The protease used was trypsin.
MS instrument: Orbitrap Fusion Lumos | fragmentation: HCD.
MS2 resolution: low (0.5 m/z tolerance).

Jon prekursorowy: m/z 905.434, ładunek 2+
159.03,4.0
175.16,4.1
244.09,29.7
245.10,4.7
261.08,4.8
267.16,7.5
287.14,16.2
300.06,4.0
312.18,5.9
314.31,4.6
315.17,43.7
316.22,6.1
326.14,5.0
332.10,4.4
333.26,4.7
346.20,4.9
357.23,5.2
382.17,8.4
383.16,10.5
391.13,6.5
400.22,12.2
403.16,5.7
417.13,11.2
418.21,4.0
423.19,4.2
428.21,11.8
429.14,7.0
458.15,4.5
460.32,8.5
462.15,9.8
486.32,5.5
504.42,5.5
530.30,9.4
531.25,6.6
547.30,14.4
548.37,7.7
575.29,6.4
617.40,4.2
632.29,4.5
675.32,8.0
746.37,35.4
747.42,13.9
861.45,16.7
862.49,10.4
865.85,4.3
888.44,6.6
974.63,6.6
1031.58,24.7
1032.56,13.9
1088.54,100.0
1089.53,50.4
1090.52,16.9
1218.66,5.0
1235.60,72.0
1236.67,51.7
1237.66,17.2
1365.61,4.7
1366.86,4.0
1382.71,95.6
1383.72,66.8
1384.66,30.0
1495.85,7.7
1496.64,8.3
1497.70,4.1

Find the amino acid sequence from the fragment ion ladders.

The precursor's neutral mass is 1808.853 Da, given m/z 905.434 and charge 2+.

y-ion series, C-terminus onward, starting at 19.018 (water plus a proton):
y1 175.16: +156.14 = R
y3 403.16: +228.00 = a gap (could be D + L/I, or E + V, or M + P, or N + N, in either order)
y4 460.32: +57.16 = G
y5 547.30: +86.98 = S
y6 675.32: +128.02 = K/Q
y7 746.37: +71.05 = A
y8 861.45: +115.08 = D
y9 974.63: +113.18 = L/I
y10 1031.58: +56.95 = G
y11 1088.54: +56.96 = G
y12 1235.60: +147.06 = F
y13 1382.71: +147.11 = F
y14 1495.85: +113.14 = L/I
Remainder from the last y ion to MH+: 314.01 = a gap (could be K/Q + W, in either order)

Here is the b series, read from the N-terminus and starting from a proton (1.007):
b 244.09: +243.08 = a gap (could be D + K/Q, or E + N, or G + W, or R + S, in either order)
b 315.17: +71.08 = A
b 428.21: +113.04 = L/I
b 575.29: +147.08 = F

Combined: [243.08]ALFFGGLDA(K/Q)SG[228.00]R. These steps give only the mass of each gap. I and L are not distinguished.

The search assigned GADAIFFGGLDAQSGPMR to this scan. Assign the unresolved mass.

243.08: GAD, 243.086 by calculation
228.00: PM, 228.093 by calculation
Its calculated mass is 1808.852 Da, and the precursor gives 1808.853.

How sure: almost certain
Ion assignments:
175.16: y1 +R
403.16: y3 +PM
460.32: y4 +G
547.30: y5 +S
675.32: y6 +Q
746.37: y7 +A
861.45: y8 +D
974.63: y9 +L
1031.58: y10 +G
1088.54: y11 +G
1235.60: y12 +F
1382.71: y13 +F
1495.85: y14 +I
244.09: b3 +GAD
315.17: b4 +A
428.21: b5 +I
575.29: b6 +F
530.30: y5-NH3
1218.66: y12-NH3
1365.61: y13-NH3
287.14: a4
400.22: a5
747.42: y7 13C
862.49: y8 13C
1032.56: y10 13C
1089.53: y11 13C
1236.67: y12 13C
1383.72: y13 13C